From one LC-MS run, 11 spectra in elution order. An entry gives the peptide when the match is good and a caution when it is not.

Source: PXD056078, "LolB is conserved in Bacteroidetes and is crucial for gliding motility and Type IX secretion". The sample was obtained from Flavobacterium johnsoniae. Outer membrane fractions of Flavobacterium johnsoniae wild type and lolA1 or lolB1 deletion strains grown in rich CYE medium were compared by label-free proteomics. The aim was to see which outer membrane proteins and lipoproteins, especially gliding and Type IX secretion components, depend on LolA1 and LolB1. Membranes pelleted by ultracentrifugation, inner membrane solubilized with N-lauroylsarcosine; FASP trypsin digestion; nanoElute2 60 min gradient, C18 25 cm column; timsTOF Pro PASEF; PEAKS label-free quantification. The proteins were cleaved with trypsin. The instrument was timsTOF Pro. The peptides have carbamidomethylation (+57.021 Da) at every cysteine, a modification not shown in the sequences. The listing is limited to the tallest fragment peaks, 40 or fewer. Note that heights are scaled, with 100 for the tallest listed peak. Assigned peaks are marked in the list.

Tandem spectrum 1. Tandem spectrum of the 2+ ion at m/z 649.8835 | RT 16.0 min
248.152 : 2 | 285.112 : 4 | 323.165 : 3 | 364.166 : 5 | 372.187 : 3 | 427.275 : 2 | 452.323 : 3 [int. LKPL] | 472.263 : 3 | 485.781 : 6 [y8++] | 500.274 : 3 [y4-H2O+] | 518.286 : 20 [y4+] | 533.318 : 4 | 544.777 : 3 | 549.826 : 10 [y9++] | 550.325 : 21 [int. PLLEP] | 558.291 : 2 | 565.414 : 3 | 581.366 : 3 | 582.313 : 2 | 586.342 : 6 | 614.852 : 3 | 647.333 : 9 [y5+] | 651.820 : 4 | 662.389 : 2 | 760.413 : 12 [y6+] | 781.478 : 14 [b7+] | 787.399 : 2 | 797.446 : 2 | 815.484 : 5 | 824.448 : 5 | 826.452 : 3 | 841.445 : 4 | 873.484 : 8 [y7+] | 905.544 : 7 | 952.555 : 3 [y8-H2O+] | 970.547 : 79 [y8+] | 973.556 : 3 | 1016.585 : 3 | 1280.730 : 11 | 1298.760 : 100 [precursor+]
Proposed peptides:
  SLKPLLEPHHK (99%)
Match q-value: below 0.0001
Order not fixed by the main ion series: S1-L2, P8-K11

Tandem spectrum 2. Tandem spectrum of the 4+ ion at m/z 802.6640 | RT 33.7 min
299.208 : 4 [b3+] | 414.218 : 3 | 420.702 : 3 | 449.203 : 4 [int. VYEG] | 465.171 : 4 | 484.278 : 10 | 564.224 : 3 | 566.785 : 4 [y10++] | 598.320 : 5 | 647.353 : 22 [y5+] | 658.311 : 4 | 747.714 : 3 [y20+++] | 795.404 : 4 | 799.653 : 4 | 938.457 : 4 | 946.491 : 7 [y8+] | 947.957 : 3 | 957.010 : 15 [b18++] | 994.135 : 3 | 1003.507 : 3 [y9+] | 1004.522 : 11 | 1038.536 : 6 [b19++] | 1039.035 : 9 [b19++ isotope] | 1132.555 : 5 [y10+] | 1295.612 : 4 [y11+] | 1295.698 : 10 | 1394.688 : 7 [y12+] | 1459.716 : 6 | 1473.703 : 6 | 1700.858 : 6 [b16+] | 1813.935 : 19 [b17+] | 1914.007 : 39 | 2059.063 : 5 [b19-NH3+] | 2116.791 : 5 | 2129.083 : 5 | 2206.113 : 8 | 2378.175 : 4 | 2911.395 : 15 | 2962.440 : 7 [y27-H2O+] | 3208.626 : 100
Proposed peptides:
  VKAPHDGYVINANHSPIVYEGDAIYHISK (90%)
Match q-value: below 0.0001
Order not fixed by the main ion series: V1-A3, P4-V9, I10-P16, D22-I24, Y25-K29

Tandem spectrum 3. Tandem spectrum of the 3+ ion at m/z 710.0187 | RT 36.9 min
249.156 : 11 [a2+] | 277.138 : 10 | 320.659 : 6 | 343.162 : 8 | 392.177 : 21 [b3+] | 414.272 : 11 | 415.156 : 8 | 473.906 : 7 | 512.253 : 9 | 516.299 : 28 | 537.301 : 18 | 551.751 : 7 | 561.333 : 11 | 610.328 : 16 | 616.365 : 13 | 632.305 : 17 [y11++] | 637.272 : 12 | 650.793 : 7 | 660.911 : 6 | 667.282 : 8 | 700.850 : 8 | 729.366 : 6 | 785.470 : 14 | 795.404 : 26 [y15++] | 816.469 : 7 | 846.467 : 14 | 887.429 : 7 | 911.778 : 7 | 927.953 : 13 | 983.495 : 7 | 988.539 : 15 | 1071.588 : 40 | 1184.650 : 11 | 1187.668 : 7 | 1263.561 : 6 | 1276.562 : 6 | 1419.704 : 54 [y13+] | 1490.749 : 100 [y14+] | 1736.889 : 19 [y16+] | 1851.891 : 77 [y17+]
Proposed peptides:
  YLDFVAGVSACTLGHQHPR (90%)
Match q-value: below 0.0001
Order not fixed by the main ion series: Y1-L2, G7-V8, S9-R19

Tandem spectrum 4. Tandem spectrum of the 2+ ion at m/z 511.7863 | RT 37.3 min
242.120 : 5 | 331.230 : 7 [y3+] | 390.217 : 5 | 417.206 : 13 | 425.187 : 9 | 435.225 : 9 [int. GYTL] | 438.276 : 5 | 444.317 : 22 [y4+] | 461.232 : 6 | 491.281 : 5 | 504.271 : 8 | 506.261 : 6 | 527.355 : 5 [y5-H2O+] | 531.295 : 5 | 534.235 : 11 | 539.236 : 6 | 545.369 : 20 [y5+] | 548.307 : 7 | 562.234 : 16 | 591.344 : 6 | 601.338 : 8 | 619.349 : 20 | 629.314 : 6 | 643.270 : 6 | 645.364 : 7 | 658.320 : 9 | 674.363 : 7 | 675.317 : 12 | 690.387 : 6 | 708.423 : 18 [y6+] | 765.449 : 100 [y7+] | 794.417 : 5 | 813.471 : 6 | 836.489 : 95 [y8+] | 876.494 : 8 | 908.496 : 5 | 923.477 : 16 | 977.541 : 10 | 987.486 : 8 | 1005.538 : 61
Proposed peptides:
  WAGYTLLAK (99%)
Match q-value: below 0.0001
Order not fixed by the main ion series: L7-K9

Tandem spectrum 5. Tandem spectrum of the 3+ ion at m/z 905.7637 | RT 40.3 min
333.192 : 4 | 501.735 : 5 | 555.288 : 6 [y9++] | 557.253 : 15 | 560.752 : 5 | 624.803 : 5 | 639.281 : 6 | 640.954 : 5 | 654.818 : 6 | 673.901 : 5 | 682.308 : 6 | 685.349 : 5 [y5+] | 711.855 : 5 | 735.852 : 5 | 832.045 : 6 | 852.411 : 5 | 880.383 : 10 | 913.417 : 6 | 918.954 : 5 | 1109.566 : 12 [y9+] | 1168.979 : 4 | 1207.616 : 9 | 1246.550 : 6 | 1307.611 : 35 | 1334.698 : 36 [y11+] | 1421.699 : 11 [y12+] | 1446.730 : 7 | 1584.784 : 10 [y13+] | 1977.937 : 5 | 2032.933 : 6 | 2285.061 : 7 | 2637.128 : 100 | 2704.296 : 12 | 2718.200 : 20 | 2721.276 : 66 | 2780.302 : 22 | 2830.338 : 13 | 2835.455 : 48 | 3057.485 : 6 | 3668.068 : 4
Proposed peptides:
  NPNYTGPATQSYSPQPNNVIDFYK (60%)

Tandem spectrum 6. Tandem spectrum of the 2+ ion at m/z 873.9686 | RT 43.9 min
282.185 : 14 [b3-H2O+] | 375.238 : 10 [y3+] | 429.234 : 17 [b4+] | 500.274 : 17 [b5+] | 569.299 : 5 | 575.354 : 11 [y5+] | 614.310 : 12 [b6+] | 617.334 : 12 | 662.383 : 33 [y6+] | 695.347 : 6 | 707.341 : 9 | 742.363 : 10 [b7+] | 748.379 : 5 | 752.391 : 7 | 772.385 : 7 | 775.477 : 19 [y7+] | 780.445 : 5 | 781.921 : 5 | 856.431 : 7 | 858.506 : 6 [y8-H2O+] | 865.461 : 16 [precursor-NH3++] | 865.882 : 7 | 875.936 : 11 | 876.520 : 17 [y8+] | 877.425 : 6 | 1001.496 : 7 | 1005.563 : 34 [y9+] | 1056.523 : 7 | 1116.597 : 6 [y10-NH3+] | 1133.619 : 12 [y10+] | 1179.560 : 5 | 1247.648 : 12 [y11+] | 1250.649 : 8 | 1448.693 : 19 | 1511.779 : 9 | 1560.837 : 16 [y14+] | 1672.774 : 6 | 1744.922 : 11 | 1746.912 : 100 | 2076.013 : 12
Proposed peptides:
  VSIEANQETLSSILSR (99%)
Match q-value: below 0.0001
Order not fixed by the main ion series: V1-S2, I3-E4, S12-I13, L14-R16

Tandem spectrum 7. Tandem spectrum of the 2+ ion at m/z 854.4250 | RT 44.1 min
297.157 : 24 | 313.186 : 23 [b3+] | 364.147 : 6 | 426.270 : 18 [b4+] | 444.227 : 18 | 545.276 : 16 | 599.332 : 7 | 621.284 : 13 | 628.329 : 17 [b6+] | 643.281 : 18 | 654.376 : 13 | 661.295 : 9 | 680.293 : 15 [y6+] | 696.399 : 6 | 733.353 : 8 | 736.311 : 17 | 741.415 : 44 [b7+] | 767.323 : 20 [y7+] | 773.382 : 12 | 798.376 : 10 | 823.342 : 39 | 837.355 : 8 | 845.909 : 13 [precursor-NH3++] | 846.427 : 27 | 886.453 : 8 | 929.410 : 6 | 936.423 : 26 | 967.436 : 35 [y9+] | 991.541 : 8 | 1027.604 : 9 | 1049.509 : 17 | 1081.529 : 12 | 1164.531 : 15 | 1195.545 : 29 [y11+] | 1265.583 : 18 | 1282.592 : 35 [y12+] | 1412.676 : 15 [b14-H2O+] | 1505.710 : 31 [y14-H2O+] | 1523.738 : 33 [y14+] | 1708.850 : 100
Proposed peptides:
  IAQLSDLLSSSEEGMK (99%)
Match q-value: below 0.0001
Order not fixed by the main ion series: I1-A2, L8-S9, S11-K16

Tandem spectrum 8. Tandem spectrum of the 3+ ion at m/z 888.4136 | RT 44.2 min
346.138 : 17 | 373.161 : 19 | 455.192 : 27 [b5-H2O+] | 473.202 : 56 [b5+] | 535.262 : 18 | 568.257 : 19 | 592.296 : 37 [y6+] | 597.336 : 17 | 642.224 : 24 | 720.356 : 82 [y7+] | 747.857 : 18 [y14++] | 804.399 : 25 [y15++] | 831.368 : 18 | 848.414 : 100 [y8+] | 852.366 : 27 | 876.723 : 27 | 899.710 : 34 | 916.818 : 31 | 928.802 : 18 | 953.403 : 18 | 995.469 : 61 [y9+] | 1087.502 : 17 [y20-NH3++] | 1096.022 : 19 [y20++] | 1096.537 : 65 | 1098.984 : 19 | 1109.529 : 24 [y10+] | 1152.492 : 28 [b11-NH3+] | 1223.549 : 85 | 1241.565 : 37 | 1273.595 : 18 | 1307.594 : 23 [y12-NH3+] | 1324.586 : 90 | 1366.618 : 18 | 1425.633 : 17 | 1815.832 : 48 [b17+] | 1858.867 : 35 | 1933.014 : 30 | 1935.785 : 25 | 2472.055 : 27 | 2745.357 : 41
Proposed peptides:
  GDNSVGEFYSIAVTNNFQQADTGTK (90%)
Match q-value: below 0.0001
Order not fixed by the main ion series: G1-V5, G6-S10, A12-N15, A20-K25

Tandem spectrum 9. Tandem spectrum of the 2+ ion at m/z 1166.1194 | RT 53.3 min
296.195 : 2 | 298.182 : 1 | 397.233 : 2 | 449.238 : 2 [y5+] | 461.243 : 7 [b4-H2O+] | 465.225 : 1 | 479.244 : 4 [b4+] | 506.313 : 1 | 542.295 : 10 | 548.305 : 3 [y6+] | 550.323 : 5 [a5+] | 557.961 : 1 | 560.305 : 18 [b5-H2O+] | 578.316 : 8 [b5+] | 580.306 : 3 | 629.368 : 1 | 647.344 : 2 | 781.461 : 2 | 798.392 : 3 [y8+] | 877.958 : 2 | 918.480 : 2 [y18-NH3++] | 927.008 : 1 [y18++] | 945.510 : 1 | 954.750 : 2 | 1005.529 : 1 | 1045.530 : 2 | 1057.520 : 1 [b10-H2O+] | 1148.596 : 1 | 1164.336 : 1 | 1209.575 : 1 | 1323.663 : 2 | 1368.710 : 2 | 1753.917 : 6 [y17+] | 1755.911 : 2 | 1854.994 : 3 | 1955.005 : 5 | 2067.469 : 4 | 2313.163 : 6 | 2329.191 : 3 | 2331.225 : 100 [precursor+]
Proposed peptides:
  YTITVPNQSAVLVFSYVGSASK (60%)

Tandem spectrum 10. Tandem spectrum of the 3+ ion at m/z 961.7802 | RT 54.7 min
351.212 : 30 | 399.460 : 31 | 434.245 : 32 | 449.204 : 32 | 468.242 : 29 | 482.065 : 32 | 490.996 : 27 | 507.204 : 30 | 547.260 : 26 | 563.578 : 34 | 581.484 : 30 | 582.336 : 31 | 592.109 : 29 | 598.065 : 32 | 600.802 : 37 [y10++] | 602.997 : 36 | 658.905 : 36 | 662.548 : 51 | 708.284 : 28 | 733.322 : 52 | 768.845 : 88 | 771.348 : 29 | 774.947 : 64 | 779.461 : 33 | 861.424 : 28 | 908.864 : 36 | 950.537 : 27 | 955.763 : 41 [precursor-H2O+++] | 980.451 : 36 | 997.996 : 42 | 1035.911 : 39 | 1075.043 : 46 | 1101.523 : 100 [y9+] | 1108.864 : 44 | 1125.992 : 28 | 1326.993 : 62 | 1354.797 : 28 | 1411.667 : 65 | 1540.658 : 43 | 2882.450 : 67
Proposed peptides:
  AQMNCVPGMVTEFAFVPTYTTAEYR (60%)

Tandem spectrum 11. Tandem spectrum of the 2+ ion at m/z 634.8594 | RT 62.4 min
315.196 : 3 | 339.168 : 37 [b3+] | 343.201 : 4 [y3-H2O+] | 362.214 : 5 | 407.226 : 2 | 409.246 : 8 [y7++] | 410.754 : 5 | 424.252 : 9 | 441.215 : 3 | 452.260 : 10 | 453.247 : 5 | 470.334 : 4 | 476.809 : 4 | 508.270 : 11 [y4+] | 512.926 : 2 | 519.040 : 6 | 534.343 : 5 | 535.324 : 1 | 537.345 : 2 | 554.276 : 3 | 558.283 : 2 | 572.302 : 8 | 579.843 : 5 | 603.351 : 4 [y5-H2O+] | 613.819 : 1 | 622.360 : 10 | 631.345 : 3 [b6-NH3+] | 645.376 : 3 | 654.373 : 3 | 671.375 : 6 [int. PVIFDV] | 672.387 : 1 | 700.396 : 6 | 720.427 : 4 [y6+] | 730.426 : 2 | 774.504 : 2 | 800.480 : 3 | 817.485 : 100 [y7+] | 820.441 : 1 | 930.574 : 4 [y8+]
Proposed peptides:
  (-17.03)-QINIPVIFDVK (90%)
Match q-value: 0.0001
Order not fixed by the main ion series: Q1-N3, V6-I7, F8-K11